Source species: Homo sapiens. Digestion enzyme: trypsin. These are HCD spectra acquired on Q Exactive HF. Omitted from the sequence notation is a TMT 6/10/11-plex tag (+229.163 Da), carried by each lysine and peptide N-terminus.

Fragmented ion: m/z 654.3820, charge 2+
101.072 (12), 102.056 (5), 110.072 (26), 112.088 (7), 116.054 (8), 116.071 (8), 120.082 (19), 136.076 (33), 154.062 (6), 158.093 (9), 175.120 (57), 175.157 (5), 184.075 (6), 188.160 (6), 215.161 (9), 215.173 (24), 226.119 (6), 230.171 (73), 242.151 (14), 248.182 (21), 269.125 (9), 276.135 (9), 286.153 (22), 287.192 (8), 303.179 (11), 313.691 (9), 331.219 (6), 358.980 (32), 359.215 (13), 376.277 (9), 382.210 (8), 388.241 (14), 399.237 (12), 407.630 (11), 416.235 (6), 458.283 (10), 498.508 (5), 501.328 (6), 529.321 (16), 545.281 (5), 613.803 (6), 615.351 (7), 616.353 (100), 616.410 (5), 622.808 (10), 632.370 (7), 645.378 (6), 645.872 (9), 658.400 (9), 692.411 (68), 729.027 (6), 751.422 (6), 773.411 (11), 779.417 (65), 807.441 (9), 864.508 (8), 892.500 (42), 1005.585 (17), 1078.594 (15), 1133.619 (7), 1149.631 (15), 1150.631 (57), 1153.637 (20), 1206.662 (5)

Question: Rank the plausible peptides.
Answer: GTLDYILQR, probability 0.99

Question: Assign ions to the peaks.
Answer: immonium Q at 101.07, immonium R-NH3 at 112.09, immonium Y at 136.08, y1-NH3 at 158.09, y1 at 175.12, whole tag at 230.17, int. LQ at 242.15, y2-NH3 at 286.15, b1 at 287.19, y2 at 303.18, b2 at 388.24, y3-NH3 at 399.24, b3 at 501.33, b4 at 616.35, p-H2O 2+ at 645.38, p-NH3 2+ at 645.87, y5 at 692.41, a5 at 751.42, b5 at 779.42, y6 at 807.44, a6 at 864.51, b6 at 892.50, b7 at 1005.59

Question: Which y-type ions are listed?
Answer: y1, y2, y5 and y6.

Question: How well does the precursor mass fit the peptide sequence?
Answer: With a calculated m/z of 654.3797, the error comes to +3.6 ppm.